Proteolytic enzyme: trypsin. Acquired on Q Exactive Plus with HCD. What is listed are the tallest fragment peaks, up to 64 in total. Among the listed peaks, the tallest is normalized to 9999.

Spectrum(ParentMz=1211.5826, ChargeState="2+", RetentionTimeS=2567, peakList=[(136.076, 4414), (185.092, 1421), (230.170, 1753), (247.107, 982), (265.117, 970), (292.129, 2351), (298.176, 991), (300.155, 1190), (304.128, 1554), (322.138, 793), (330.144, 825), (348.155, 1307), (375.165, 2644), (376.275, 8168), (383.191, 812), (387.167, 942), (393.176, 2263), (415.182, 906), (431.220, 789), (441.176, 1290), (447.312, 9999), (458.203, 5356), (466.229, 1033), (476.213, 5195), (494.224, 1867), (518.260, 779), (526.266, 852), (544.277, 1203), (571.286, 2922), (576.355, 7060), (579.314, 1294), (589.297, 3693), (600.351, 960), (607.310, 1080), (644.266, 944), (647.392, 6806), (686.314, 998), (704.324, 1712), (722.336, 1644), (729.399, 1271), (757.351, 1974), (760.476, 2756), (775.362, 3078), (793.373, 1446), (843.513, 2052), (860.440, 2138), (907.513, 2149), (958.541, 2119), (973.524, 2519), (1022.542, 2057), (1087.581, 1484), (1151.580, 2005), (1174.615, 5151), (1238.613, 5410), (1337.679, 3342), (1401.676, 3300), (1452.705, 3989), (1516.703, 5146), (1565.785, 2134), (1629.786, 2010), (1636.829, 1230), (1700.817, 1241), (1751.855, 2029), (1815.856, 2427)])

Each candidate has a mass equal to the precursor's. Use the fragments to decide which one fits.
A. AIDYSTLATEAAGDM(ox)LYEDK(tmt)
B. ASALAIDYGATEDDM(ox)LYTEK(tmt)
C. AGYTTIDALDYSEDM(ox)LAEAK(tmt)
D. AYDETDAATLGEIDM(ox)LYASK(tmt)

Best fit: C
Matched b and y ions per candidate: 2 for A, 1 for B, 20 for C and 1 for D.

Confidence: 99%
Peak assignments:
447.312: y2
376.275: y1
576.355: y3
647.392: y4
1238.613: y9
476.213: b5-H2O
1174.615: y9-CH4SO
1516.703: y11
136.076: imm(Y)
1452.705: y11-CH4SO
589.297: b6-H2O
1337.679: y10-CH4SO
1401.676: y10
775.362: b8-H2O
760.476: y5
375.165: b4-H2O
1815.856: y14
292.129: b3
393.176: b4
907.513: y6
1565.785: y12-CH4SO
958.541: y7-CH4SO
1022.542: y7
843.513: y6-CH4SO
1751.855: y14-CH4SO
1629.786: y12
1151.580: y8
494.224: b5
230.170: whole tag
704.324: b7-H2O
722.336: b7
304.128: int GYT-H2O
1087.581: y8-CH4SO
793.373: b8
579.314: a6
1700.817: y13
1636.829: y13-CH4SO
300.155: int IDA
607.310: b6
466.229: a5
247.107: int YT-H2O
265.117: int YT
415.182: int DALD
322.138: int GYT